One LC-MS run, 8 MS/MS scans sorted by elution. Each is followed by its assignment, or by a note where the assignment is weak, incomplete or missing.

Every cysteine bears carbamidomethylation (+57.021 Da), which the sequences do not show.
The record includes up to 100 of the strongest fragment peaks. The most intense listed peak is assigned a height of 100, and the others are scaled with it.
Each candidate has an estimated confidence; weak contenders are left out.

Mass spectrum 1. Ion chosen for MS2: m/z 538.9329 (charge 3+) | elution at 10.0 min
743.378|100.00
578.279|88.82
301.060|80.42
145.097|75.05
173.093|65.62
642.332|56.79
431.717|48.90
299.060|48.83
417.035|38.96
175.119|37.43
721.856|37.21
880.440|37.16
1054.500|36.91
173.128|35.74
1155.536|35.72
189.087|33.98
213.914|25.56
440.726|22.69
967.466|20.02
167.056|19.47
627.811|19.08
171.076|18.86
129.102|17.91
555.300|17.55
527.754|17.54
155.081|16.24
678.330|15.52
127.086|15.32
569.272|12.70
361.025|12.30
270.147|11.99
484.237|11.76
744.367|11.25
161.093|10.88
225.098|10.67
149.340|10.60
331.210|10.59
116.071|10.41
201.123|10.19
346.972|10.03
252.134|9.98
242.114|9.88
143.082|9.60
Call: no reliable match

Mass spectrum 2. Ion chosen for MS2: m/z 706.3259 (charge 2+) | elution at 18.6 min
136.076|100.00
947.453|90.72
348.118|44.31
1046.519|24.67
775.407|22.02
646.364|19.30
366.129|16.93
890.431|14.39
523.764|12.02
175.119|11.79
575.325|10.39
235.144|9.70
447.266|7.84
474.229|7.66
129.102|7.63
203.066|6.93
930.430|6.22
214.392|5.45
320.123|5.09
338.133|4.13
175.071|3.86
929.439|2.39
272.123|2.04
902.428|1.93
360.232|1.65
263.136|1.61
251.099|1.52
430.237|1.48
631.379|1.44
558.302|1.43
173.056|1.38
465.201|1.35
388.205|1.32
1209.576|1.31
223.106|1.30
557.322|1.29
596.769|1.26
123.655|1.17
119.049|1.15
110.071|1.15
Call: SYDVPDNGLEFR
Est. probability: 50%
Peak annotations: Y immonium at 136.08; y8 at 947.45; b3-H2O at 348.12; y9 at 1046.52; b3 at 366.13; y9++ at 523.76; y1 at 175.12; y8++ at 474.23; y8-NH3 at 930.43; a3 at 338.13; y8-H2O at 929.44; b2 at 251.10; b4 at 465.20; a2 at 223.11

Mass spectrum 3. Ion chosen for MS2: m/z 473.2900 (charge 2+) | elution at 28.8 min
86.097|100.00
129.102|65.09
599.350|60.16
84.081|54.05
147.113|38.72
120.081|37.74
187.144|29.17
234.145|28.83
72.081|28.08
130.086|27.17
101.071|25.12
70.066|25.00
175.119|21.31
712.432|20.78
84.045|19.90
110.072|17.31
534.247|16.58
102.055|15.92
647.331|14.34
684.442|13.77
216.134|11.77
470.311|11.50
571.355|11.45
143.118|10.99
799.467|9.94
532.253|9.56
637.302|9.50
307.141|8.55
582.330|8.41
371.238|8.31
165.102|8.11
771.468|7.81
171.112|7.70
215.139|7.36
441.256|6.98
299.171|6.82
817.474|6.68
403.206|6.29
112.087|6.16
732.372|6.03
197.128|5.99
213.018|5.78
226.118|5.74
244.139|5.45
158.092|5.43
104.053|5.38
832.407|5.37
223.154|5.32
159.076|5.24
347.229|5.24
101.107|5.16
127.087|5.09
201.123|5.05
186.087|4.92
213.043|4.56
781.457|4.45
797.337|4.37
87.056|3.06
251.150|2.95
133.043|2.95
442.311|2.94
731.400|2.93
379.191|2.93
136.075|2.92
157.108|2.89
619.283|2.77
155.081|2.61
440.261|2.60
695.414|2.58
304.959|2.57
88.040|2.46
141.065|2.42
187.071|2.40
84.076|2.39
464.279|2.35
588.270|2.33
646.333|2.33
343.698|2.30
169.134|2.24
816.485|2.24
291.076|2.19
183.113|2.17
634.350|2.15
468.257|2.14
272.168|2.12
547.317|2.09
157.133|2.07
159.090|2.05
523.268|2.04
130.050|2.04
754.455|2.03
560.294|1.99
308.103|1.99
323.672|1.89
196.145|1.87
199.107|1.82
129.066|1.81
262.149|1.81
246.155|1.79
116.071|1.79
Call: RLTVELSK
Est. probability: 65%
Peak annotations: L/I immonium at 86.10; y1-H2O at 129.10; b5 at 599.35; K-NH3 immonium at 84.08; y1 at 147.11; y2 at 234.15; V immonium at 72.08; y1-NH3 at 130.09; b6 at 712.43; E-H2O immonium at 84.05; E immonium at 102.06; a6 at 684.44; y2-H2O at 216.13; b4 at 470.31; a5 at 571.36; b7 at 799.47; b5-NH3 at 582.33; b3 at 371.24; y7-H2O at 771.47; R-NH3 immonium at 112.09; y3 at 347.23; K immonium at 101.11; b7-H2O at 781.46; a4 at 442.31; b6-NH3 at 695.41

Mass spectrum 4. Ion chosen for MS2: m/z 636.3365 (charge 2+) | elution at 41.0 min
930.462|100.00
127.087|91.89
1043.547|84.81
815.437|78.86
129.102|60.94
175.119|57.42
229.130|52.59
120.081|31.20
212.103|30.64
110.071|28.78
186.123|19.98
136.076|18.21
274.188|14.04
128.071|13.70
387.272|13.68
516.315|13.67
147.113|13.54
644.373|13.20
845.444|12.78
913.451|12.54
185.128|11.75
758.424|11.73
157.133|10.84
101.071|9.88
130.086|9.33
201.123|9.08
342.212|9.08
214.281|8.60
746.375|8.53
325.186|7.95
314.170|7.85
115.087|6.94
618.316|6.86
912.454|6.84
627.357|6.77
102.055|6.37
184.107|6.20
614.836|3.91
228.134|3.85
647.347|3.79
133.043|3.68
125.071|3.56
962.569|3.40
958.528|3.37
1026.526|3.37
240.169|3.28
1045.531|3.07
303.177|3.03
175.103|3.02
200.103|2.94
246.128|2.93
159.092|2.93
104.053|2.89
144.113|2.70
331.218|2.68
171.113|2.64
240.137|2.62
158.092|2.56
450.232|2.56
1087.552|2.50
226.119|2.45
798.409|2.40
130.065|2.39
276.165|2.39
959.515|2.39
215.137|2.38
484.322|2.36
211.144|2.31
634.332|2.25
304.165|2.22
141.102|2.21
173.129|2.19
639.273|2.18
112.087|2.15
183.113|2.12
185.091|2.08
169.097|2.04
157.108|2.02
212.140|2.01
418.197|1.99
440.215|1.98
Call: no reliable match

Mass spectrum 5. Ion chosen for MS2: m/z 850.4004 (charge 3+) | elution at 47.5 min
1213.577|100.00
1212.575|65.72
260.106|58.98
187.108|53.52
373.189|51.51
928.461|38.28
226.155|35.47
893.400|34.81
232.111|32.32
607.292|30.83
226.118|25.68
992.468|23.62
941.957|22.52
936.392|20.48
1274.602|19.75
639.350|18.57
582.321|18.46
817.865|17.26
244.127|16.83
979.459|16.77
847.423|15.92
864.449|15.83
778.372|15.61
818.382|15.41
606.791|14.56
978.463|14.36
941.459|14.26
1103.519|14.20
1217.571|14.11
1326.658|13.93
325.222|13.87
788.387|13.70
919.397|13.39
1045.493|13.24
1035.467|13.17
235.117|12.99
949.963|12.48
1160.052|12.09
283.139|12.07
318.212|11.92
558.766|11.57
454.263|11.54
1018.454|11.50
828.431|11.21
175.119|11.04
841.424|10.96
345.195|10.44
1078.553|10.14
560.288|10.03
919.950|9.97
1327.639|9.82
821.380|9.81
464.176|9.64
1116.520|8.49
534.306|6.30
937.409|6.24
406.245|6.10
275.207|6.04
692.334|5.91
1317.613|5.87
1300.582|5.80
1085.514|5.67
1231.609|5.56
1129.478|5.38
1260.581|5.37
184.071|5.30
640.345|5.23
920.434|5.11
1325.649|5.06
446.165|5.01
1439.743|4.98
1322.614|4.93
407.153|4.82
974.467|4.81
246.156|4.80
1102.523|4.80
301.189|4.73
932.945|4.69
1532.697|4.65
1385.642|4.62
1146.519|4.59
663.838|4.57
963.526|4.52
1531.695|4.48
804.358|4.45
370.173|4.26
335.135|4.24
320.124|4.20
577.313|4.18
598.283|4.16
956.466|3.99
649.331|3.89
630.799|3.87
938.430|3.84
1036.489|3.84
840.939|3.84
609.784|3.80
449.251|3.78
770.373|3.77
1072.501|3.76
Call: not identified

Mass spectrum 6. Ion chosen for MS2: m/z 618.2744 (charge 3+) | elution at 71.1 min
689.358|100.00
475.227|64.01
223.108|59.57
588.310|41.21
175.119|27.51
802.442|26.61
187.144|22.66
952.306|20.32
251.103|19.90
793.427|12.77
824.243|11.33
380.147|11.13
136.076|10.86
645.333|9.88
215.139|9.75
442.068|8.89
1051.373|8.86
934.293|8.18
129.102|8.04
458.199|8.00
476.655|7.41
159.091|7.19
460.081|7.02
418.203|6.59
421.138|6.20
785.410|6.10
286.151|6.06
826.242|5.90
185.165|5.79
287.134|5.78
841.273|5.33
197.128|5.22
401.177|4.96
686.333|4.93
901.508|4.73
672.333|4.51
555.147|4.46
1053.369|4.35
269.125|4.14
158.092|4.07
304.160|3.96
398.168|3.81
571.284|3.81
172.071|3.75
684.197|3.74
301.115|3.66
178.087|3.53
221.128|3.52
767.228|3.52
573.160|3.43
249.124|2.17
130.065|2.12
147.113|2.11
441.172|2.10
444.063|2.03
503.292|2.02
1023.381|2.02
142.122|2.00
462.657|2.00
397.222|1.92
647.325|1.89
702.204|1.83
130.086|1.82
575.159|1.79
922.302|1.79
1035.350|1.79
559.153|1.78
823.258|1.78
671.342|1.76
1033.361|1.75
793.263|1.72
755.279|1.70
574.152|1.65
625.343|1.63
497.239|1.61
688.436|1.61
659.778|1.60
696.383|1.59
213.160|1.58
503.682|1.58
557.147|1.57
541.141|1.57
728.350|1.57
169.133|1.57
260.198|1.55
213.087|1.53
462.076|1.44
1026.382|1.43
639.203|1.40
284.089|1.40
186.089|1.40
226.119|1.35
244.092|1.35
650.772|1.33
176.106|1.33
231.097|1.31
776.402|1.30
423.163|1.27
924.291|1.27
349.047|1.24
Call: no peptide assigned

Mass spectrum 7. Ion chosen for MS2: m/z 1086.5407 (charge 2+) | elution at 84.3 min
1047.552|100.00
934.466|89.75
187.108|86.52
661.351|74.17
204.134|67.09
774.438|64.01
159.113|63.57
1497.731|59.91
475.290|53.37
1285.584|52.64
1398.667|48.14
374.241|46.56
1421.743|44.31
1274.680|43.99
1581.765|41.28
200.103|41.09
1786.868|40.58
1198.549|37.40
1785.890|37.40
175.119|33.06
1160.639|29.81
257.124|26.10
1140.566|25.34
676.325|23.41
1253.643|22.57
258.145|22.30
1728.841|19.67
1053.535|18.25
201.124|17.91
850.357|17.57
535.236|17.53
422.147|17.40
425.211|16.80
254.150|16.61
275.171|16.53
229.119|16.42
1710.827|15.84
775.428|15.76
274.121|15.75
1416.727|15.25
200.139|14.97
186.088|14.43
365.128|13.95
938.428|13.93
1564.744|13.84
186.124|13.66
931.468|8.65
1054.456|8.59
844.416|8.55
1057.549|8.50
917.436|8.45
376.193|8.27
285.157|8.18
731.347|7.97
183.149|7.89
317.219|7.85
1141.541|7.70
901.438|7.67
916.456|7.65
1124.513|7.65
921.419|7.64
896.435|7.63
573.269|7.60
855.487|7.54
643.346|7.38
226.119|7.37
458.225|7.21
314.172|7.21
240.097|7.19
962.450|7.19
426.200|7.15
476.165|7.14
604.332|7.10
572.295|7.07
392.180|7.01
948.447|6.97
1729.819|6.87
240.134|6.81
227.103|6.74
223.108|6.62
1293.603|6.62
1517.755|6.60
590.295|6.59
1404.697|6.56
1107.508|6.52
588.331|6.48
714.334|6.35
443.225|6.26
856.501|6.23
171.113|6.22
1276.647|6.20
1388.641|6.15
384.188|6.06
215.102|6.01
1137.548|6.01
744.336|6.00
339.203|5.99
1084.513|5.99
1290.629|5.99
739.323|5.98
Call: no confident match
Seems to contain ions of: SVAQGFCFNILCLGETGIGK, charge 2, m/z 1086.03; its peaks: b2 at 187.11; y2 at 204.13; b3 at 258.15; y3 at 317.22; y4 at 374.24; b5 at 443.23; y5 at 475.29; b6 at 590.30; y6 at 604.33; y7 at 661.35; y8 at 774.44; y9 at 934.47; y10 at 1047.55; b10 at 1124.51; y11 at 1160.64; y12 at 1274.68; y13 at 1421.74; y15 at 1728.84

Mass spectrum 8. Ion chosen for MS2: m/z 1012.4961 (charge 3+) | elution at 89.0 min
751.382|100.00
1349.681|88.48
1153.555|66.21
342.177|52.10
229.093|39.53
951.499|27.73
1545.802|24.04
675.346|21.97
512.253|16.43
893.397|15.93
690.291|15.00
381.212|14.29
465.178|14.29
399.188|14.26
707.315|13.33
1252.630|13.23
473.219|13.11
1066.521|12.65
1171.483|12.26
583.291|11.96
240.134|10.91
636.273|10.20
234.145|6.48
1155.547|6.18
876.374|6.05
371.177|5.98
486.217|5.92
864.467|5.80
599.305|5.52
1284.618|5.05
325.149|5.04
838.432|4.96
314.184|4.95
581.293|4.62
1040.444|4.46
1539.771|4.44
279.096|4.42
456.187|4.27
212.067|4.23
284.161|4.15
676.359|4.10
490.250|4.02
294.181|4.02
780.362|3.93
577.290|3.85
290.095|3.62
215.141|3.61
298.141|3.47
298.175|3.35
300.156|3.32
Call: no confident match

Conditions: Source species: Dreissena polymorpha. Proteogenomic study of zebra mussel hemolymph combining RNA-seq-derived protein databases with shotgun proteomics to discover immune proteins in hemocytes and plasma. Four hemolymph-derived protein samples were analysed. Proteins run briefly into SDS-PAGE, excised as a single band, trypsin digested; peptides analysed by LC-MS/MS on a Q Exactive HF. Proteins were subjected to digestion with trypsin.